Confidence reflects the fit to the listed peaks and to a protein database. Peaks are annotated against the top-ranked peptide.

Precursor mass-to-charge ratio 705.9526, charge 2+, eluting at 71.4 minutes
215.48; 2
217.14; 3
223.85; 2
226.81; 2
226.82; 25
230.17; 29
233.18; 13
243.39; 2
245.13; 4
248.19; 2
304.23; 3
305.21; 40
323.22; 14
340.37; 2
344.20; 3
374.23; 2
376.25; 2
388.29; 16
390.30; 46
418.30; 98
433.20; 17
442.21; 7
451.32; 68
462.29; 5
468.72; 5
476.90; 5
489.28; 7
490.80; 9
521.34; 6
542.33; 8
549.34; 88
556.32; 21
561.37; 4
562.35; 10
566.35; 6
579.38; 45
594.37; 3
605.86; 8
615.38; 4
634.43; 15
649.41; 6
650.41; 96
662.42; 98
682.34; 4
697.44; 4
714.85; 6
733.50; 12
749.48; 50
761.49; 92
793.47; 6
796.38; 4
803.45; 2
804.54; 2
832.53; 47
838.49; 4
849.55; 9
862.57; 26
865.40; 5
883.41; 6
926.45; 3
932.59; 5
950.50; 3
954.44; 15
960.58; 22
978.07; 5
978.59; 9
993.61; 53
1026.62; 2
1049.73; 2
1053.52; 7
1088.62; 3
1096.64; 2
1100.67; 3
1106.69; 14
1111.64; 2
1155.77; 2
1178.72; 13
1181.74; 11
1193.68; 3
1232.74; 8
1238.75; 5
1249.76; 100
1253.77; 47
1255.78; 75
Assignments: {"217.14": "internal ML-CO", "245.13": "internal ML", "305.21": "tag ion", "344.20": "internal MLV", "390.30": "a1", "418.30": "b1", "451.32": "y1", "521.34": "a2", "549.34": "b2", "561.37": "y2-H2O", "562.35": "y2-NH3", "579.38": "y2", "634.43": "a3", "650.41": "y3", "662.42": "b3", "697.44": "parent-NH3^2+", "733.50": "a4", "749.48": "y4", "761.49": "b4", "804.54": "a5", "832.53": "b5", "862.57": "y5", "932.59": "a6", "960.58": "b6", "993.61": "y6"}
Call: [TMTpro]-IMLVAQK[TMTpro]
P(correct): 99%
Elemental formula: C52[13C]14H117N11[15N]4O15S; Precursor mass error: -1.3 ppm; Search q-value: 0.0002; Precursor neutral mass: 1409.891 Da

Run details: The protease used was trypsin. MS instrument: Orbitrap Fusion Lumos.